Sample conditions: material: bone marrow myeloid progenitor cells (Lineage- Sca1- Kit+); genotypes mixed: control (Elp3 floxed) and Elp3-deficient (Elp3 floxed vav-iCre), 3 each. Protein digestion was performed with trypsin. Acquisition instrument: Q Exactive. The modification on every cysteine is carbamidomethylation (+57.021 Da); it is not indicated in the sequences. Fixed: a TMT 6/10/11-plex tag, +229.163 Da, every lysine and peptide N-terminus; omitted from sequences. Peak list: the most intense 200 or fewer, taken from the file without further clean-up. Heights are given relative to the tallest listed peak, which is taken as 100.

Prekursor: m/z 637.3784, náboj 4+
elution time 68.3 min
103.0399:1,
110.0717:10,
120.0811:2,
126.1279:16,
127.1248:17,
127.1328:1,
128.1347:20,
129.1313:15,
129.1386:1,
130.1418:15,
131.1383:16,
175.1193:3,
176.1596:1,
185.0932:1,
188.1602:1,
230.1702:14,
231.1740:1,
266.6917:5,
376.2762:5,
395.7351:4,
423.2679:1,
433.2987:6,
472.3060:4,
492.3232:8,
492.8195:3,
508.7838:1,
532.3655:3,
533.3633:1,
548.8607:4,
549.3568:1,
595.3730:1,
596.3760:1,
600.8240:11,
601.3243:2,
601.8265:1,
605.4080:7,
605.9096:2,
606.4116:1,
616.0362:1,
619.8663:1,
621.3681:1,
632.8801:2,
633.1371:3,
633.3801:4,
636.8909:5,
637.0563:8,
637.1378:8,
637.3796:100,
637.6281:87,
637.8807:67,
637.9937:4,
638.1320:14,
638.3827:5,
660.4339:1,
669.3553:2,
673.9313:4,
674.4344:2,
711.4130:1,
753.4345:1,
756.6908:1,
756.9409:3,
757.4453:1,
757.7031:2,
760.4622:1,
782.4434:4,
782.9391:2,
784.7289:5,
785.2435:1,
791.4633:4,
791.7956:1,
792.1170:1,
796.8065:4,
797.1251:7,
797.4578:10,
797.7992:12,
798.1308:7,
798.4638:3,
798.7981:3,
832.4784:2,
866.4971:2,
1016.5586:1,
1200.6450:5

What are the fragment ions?
175.1193 y1 +R, 266.6917 y2 2+ +K, 395.7351 y4 2+ +EE, 1016.5586 y6 +PE, 508.7838 y6 2+, 1200.6450 y8 +PS, 600.8240 y8 2+, 669.3553 y9 2+ +H, 782.4434 y11 2+ +LL, 492.3232 b5 2+, 548.8607 b6 2+ +L, 605.4080 b7 2+ +L, 673.9313 b8 2+ +H, 791.4633 b15 3+, 632.8801 prec-H2O 4+, 637.3796 prec 4+, 185.0932 int PS, 110.0717 immonium H, 230.1702 whole tag, 126.1279 reporter, 127.1248 reporter, 127.1328 reporter, 128.1347 reporter, 129.1313 reporter, 129.1386 reporter, 130.1418 reporter, 131.1383 reporter, 231.1740 whole tag isotope, 601.3243 y8 2+ isotope, 601.8265 y8 2+ 2nd isotope, 605.9096 b7 2+ isotope, 606.4116 b7 2+ 2nd isotope, 637.6281 prec 4+ isotope, 637.8807 prec 4+ 2nd isotope, 638.1320 prec 4+ 3rd isotope, 674.4344 b8 2+ isotope, 782.9391 y11 2+ isotope, 791.7956 b15 3+ isotope

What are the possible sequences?
PLAKDLLHPSPEEEKR
P(correct): 99%

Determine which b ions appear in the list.
b5, b6, b7, b8 and b15.